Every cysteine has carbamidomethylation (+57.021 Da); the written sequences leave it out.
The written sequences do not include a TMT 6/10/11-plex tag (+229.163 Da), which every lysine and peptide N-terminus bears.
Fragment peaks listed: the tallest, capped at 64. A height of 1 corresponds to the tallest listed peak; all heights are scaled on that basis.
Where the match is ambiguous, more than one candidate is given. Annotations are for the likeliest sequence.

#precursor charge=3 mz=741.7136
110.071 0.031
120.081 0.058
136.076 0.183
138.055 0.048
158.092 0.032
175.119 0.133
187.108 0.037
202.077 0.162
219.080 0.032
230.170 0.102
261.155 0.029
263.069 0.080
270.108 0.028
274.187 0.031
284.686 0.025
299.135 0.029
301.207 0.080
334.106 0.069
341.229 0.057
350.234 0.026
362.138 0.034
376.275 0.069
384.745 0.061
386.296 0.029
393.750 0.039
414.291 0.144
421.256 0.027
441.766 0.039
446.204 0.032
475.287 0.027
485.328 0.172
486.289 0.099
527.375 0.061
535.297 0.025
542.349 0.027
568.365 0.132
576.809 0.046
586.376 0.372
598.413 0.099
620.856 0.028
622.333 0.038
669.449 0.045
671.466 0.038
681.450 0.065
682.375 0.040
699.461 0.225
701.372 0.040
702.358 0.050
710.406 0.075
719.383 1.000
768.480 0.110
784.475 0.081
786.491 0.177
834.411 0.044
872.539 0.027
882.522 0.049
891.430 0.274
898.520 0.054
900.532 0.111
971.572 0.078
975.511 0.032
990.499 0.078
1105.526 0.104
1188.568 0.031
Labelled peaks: 175.12 (y1), 274.19 (y2), 421.26 (y3), 535.30 (y4), 622.33 (y5), 719.38 (y6), 834.41 (y7), 891.43 (y8), 990.50 (y9), 1105.53 (y10), 301.21 (b1), 414.29 (b2), 485.33 (b3), 586.38 (b4), 699.46 (b5), 786.49 (b6), 900.53 (b7), 971.57 (b8), 158.09 (y1-NH3), 701.37 (y6-H2O), 702.36 (y6-NH3), 1188.57 (y11-CH4SO), 568.37 (b4-H2O), 681.45 (b5-H2O), 768.48 (b6-H2O), 882.52 (b7-H2O), 386.30 (a2), 671.47 (a5), 872.54 (a7), 219.08 (int(AM[Oxidation])), 263.07 (int(M[Oxidation]D)), 270.11 (int(GDP)), 299.14 (int(PSN)), 334.11 (int(AM[Oxidation]D)), 362.14 (int(M[Oxidation]DV)), 446.20 (int(PSNF)), 120.08 (imm(F)), 230.17 (cleaved tag)
Peptide: AIATLSNAM[Oxidation]DVGDPSNFVR
Confidence: 99%
Formula: C92[13C]4H156N25[15N]O32S; Intensity explained: 73%; Backbone bonds with an ion: 18 of 18

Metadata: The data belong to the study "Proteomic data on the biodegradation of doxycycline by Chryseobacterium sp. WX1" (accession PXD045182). The sample comes from Chryseobacterium sp. P567. Proteins were proteolysed with trypsin. The peptide ions were fragmented by HCD; the mass spectrometer was Orbitrap Exploris 480.